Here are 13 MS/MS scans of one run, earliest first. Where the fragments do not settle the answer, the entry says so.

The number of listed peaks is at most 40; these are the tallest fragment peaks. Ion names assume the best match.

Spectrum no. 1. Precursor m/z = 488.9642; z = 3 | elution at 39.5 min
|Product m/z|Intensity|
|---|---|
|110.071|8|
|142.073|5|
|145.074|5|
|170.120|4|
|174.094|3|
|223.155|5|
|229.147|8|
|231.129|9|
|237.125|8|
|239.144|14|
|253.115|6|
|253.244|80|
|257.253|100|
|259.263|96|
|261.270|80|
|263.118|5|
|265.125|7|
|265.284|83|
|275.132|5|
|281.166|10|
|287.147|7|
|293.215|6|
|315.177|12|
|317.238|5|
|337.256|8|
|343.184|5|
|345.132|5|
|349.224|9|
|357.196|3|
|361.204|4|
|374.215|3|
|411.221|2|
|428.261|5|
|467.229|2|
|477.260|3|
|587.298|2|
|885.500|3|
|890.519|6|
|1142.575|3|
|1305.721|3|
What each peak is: 428.261 = y4 | 477.260 = b2
Top hit: [TMTpro]-DGK[TMTpro]QPVGR
Certainty: 90%
Precursor error: +0.1 ppm | Observed mass: 1463.871 Da

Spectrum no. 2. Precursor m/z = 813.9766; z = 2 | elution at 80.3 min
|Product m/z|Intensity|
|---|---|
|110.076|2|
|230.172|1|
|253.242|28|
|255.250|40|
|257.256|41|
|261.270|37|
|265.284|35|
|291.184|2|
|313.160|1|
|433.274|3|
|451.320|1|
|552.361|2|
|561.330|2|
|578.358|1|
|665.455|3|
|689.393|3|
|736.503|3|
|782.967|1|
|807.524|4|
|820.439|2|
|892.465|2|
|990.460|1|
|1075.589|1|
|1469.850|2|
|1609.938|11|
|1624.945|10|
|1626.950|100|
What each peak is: 433.274 = b1 | 451.320 = y1 | 552.361 = y2 | 561.330 = b2 | 665.455 = y3 | 689.393 = b3 | 736.503 = y4 | 807.524 = y5 | 820.439 = b4 | 1075.589 = b7 | 1626.950 = p
Top hit: [TMTpro]-QQQMAALTK[TMTpro]
Certainty: 90%
Precursor error: -2.1 ppm | Observed mass: 1625.939 Da

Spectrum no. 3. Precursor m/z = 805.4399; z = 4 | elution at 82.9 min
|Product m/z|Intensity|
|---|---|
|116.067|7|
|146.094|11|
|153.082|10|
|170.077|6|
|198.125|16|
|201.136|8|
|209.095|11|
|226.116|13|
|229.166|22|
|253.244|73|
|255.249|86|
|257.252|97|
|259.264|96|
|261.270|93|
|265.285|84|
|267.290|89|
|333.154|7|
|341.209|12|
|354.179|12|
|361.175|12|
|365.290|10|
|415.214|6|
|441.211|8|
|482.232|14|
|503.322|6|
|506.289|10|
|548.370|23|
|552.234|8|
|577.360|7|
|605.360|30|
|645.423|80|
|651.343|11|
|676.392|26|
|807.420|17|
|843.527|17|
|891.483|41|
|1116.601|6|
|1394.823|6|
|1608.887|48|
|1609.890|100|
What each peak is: 506.289 = b3 | 548.370 = y2 | 577.360 = a4 | 605.360 = b4 | 645.423 = y3 | 676.392 = b5 | 843.527 = y5 | 891.483 = b7 | 1116.601 = b9
Top hit: [TMTpro]-GSGVAQSPQQQPSQQPLPQQPTPPK[TMTpro]
Certainty: 90%
Precursor error: -1.1 ppm | Protein match: Phosphofurin acidic cluster sorting protein 1 isoform X7 (Pacs1, A0A9J7JDX6) | Observed mass: 3217.730 Da

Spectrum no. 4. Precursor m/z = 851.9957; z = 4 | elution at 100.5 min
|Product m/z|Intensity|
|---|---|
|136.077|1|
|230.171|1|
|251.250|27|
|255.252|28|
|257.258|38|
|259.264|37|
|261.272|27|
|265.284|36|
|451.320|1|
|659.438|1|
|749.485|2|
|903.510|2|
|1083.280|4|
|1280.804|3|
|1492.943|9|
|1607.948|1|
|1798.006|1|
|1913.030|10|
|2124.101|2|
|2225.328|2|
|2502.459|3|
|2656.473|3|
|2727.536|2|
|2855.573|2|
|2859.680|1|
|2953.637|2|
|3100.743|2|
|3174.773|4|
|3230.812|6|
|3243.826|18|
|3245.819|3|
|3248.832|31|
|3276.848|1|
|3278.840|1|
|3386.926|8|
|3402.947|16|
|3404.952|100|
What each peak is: 136.077 = imm. Y | 451.320 = y1 | 659.438 = b3 | 749.485 = y4 | 903.510 = b5 | 1492.943 = y8 | 1607.948 = y9 | 1798.006 = b10 | 1913.030 = b11 | 2225.328 = y12 | 2502.459 = y14 | 2656.473 = b15 | 2727.536 = b16 | 2855.573 = b17 | 3404.952 = p
Top hit: [TMTpro]-QILEDNYGQK[TMTpro]DPDK[TMTpro]VAQVK[TMTpro]
Certainty: 90%
Precursor error: +2.3 ppm | Protein match: Farnesyl pyrophosphate synthase (Fdps, A0A9J7HAE3) | Observed mass: 3403.954 Da

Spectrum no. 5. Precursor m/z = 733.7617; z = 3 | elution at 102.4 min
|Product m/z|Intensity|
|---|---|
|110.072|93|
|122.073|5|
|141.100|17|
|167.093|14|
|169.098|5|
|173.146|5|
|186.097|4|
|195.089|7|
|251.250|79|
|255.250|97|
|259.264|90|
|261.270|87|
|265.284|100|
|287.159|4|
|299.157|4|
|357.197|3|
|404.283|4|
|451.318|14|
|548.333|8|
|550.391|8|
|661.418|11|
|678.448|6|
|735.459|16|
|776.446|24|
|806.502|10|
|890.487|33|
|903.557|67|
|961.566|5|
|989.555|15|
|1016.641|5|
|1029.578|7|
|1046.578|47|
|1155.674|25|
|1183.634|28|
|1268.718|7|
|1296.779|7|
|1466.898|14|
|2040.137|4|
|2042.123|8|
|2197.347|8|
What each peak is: 110.072 = imm. H | 404.283 = b1 | 451.318 = y1 | 548.333 = b3 | 550.391 = y2 | 661.418 = b4 | 678.448 = y4 | 735.459 = y5 | 776.446 = b5 | 806.502 = y6 | 890.487 = b6 | 903.557 = y7 | 961.566 = a7 | 989.555 = b7 | 1016.641 = y8 | 1046.578 = b8 | 1183.634 = b9
Top hit: [TMTpro]-VGSLDNVGHLPAGGAVK[TMTpro]
Certainty: 99%
Precursor error: -1.6 ppm | Observed mass: 2198.263 Da

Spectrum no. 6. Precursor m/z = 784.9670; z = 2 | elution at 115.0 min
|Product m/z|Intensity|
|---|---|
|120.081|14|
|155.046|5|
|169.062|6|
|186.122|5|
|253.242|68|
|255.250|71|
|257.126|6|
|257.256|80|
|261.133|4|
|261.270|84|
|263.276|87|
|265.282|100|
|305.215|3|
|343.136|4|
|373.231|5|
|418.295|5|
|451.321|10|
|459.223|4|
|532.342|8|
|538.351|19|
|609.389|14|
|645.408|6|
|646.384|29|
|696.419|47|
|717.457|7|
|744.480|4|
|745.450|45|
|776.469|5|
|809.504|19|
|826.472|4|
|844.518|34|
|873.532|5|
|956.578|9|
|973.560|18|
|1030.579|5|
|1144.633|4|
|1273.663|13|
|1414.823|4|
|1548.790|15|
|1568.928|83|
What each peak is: 305.215 = whole tag | 418.295 = b1 | 451.321 = y1 | 744.480 = b4 | 776.469 = p-NH3++ | 873.532 = b5 | 1568.928 = p
Top hit: [TMTpro]-LLNVENMK[TMTpro]
Certainty: 70%
Other possibilities: [TMTpro]-RLGAGGGGTSK[TMTpro] (5%)
Observed mass: 1567.919 Da

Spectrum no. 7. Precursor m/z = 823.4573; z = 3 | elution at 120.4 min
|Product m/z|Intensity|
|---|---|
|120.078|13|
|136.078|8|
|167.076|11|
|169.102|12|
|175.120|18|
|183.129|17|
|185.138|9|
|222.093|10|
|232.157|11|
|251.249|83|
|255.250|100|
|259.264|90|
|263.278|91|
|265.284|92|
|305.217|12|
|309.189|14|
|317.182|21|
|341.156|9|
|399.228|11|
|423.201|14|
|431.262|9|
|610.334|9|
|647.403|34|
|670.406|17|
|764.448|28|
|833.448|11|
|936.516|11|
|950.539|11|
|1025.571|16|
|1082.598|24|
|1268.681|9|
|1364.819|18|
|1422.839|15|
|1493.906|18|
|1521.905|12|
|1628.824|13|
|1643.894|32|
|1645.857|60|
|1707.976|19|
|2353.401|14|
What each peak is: 175.120 = y1 | 399.228 = y7-NH3++ | 647.403 = b3 | 1025.571 = y9 | 1082.598 = y10 | 1268.681 = y12
Top hit: [TMTpro]-QITPLSQQSVGPNIVIADQR
Certainty: 90%
Precursor error: -8.8 ppm | Observed mass: 2467.350 Da

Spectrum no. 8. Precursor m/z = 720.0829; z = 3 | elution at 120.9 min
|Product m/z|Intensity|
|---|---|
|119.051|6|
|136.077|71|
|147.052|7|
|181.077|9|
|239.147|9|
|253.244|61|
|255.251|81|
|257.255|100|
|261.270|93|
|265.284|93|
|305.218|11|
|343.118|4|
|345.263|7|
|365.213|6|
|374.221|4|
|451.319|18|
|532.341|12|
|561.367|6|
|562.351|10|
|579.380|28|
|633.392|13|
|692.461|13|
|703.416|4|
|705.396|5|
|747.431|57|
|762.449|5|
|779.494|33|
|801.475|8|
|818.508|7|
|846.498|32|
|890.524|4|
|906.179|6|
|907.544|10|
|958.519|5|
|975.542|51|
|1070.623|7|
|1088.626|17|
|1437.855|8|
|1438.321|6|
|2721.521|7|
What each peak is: 136.077 = imm. Y | 451.319 = y1 | 532.341 = b2 | 561.367 = y2-H2O | 562.351 = y2-NH3 | 579.380 = y2 | 633.392 = b3 | 692.461 = y3 | 747.431 = b4 | 779.494 = y4 | 818.508 = a5 | 846.498 = b5 | 890.524 = y5-NH3 | 907.544 = y5 | 958.519 = b6-NH3 | 975.542 = b6 | 1070.623 = y6 | 1088.626 = b7
Top hit: [TMTpro]-LNTNVELYQSLQK[TMTpro]
Certainty: 99%
Precursor error: -1.0 ppm | Protein match: Mitochondrial intermediate peptidase (Mipep, G3H8R2) | Observed mass: 2157.227 Da

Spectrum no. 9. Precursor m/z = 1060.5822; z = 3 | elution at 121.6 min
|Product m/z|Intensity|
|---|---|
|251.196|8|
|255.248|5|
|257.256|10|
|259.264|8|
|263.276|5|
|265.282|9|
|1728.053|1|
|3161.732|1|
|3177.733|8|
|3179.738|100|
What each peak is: 1728.053 = y10 | 3179.738 = p
Top hit: [TMTpro]-SNVMDVQGSTEPSAIK[TMTpro]DYVVK[TMTpro]
Certainty: 60%
Observed mass: 3178.725 Da

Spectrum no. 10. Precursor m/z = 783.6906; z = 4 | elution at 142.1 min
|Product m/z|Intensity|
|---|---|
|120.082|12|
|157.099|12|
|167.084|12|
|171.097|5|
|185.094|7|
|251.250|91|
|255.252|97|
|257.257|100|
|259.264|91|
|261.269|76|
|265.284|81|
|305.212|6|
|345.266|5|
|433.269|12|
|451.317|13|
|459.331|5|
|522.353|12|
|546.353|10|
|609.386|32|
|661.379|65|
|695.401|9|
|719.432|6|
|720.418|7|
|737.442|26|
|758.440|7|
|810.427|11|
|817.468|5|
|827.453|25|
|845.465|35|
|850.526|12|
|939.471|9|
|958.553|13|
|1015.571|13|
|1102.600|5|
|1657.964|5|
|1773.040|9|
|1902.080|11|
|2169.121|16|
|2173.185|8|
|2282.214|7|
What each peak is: 120.082 = imm. F | 305.212 = whole tag | 433.269 = b1 | 451.317 = y1 | 522.353 = y2 | 546.353 = b2 | 609.386 = y3 | 661.379 = b3 | 695.401 = int DFK[TMTpro] | 719.432 = y4-H2O | 720.418 = y4-NH3 | 737.442 = y4 | 758.440 = b4 | 810.427 = int DFK[TMTpro]D | 817.468 = a5 | 827.453 = b5-H2O | 845.465 = b5 | 850.526 = y5 | 958.553 = b6 | 1015.571 = b7 | 1102.600 = b8 | 1773.040 = y10 | 1902.080 = y11 | 2169.121 = b14 | 2282.214 = b15
Top hit: [TMTpro]-QIDPSLGSQEDFK[TMTpro]DLLQSAK[TMTpro]
Certainty: 99%
Precursor error: +0.0 ppm | Observed mass: 3130.733 Da

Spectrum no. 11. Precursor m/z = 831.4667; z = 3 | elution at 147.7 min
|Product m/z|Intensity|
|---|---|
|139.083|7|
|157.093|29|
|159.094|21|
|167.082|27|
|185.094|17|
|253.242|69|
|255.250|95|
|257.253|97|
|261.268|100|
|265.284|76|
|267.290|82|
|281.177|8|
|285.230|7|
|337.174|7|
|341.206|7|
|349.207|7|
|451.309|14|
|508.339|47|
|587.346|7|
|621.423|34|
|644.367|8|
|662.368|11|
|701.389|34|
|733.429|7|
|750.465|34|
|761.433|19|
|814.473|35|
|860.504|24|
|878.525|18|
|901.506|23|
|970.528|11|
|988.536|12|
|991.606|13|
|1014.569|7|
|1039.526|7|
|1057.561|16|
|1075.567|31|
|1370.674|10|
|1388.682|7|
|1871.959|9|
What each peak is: 508.339 = y2 | 587.346 = b4 | 621.423 = y3 | 644.367 = b5 | 701.389 = b6 | 750.465 = y4 | 814.473 = b7 | 878.525 = y5 | 901.506 = b8 | 970.528 = b9-H2O | 988.536 = b9 | 991.606 = y6 | 1057.561 = b10-H2O | 1075.567 = b10 | 1370.674 = b13-H2O | 1388.682 = b13 | 1871.959 = b17
Top hit: [TMTpro]-GPGAGGLSSSPSEILQELGK[TMTpro]
Certainty: 99%
Precursor error: +0.1 ppm | Observed mass: 2491.378 Da
Looks chimeric with: [TMTpro]-EVEVVPSNMWGGQGLLGASVR (3+, m/z 830.44): 662.368 = b3 | 761.433 = b4 | 860.504 = b5 | 1014.569 = y11

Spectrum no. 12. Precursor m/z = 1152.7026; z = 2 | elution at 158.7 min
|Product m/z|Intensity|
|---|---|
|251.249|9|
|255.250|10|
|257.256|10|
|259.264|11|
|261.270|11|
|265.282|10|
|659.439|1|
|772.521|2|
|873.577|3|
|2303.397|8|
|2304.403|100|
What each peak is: 659.439 = b3 | 772.521 = b4 | 873.577 = b5 | 2304.403 = p
Top hit: [TMTpro]-QLLLTPSAVVIVEDAK[TMTpro]
Certainty: 60%
Observed mass: 2303.391 Da

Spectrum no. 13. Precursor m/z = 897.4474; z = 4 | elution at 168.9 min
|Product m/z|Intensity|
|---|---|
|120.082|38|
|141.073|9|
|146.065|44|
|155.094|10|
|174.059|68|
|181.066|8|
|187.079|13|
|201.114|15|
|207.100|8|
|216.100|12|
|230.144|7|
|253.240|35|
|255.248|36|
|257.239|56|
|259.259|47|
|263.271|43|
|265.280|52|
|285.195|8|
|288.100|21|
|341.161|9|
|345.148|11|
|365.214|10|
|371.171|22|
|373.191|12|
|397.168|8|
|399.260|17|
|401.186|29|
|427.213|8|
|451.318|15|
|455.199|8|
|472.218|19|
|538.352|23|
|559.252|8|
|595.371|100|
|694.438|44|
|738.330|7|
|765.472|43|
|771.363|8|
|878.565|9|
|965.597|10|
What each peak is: 120.082 = imm. F | 146.065 = a1 | 174.059 = b1 | 288.100 = b2 | 373.191 = a3 | 401.186 = b3 | 451.318 = y1 | 455.199 = b4-NH3 | 472.218 = b4 | 538.352 = y2 | 559.252 = b5 | 595.371 = y3 | 694.438 = y4 | 765.472 = y5 | 878.565 = y6 | 965.597 = y7
Top hit: [Acetyl]-MNLASQSGEAGAGQLLFANFNQDNTSLAVGSK[TMTpro]
Certainty: 90%
Precursor error: -2.5 ppm | Protein match: WD repeat domain phosphoinositide-interacting protein 2 (Wipi2, G3GVD7) | Observed mass: 3585.760 Da

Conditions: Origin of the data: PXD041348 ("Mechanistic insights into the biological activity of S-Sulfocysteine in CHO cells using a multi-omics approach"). The sample was prepared from Cricetulus griseus. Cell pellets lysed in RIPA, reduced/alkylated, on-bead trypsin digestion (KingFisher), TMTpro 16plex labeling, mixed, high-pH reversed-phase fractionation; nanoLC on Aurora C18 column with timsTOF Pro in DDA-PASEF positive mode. Recorded for this sample: run type: fraction series; strain: CHO-K1 GS; material: cells; extract: tryptic peptides, high pH reversed-phase fraction; fraction: fraction 3. enzyme=trypsin. Which instrument? timsTOF Pro.